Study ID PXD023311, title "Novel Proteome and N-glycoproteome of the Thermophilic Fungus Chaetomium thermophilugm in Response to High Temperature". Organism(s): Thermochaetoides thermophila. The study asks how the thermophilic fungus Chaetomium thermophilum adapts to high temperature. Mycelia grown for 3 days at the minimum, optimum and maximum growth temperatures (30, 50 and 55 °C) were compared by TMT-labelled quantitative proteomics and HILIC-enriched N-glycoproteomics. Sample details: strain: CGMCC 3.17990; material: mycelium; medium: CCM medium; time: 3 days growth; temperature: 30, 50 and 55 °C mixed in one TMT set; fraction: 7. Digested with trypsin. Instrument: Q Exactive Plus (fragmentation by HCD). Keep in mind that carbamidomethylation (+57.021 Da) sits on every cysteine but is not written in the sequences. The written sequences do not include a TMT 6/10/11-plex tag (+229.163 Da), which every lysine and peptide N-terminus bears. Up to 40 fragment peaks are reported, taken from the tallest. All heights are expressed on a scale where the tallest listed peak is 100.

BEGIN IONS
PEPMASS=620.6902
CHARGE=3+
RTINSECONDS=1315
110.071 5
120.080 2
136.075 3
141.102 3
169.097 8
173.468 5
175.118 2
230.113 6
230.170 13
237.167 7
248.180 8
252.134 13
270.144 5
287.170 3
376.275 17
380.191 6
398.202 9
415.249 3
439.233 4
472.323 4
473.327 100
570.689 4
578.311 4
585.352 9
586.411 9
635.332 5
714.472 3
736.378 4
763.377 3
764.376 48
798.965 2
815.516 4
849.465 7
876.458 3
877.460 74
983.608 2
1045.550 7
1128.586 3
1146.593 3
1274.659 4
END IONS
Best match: NAYGELPATQIPK (confident, 99%)
Formula: C79[13C]8H140N18[15N]2O24
Calculated mass: 1859.0558 Da
Precursor error: -3.8 ppm
Intensity explained: 86%
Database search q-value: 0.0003
Organism: Chaetomium thermophilum
Observed mass: 1859.049 Da
Peak labels: {"136.08": "imm. Y", "141.10": "int. PA-CO", "169.10": "int. PA", "230.11": "int. TQ", "230.17": "intact tag", "237.17": "y2 2+", "252.13": "int. PAT-H2O", "270.14": "int. PAT", "376.28": "y1", "398.20": "int. PATQ", "415.25": "b2", "473.33": "y2", "578.31": "b3", "586.41": "y3", "635.33": "b4", "714.47": "y4", "736.38": "a5", "764.38": "b5", "815.52": "y5", "849.47": "a6", "877.46": "b6", "983.61": "y7", "1045.55": "b8", "1128.59": "b9-H2O", "1146.59": "b9", "1274.66": "b10"}